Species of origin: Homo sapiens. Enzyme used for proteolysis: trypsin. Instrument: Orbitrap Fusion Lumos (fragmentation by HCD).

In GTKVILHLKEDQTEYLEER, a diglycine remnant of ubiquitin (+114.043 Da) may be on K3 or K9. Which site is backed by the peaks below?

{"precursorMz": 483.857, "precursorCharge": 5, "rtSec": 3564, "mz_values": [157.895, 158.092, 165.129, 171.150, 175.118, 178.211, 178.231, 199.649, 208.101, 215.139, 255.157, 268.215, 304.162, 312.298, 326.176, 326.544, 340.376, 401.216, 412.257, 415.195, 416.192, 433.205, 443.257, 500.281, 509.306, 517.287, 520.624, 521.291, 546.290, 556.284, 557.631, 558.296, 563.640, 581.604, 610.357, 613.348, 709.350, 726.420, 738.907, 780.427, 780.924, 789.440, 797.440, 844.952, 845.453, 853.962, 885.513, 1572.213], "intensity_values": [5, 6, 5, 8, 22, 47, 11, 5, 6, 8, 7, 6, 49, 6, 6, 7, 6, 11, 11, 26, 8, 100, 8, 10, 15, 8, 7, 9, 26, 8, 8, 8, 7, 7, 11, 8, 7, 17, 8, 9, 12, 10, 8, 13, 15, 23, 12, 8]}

The ions b3 at 401.216 and b4 at 500.281 fit K3 and not K9. The location is K3: GTK(+114.04)VILHLKEDQTEYLEER.

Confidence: 0.98
Annotated peaks: 158.09: y1-17 | 175.12: y1 | 208.10: y3-18^2+ | 304.16: y2 | 401.22: b3 | 415.20: y3-18 | 433.21: y3 | 500.28: b4 | 546.29: y4 | 709.35: y5 | 738.91: b12^2+ | 780.43: b13-18^2+ | 780.92: b13-17^2+ | 789.44: b13^2+ | 844.95: b14-18^2+ | 845.45: b14-17^2+ | 853.96: b14^2+